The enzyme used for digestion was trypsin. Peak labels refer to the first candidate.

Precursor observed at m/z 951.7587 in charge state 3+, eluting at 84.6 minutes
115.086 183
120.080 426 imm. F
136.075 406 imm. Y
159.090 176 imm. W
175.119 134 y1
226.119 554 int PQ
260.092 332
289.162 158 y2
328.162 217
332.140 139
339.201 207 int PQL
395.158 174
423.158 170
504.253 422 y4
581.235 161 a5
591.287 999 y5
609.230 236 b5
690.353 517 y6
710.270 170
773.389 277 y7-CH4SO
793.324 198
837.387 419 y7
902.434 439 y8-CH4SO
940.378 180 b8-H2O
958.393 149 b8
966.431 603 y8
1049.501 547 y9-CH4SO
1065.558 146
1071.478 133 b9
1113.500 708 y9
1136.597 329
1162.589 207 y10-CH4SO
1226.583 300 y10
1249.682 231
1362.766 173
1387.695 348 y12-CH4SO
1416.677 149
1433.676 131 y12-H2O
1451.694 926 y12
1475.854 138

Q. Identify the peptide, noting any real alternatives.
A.
1) SGDYWTTFIDDTPQLFEM[Oxidation]VSSQNR (0.99)
Likely also present: VNNVLLIADQLAAISGYK (2+), giving 328.162 -> b3, 1065.558 -> y10, 1136.597 -> y11, 1249.682 -> y12, 1362.766 -> y13, 1475.854 -> y14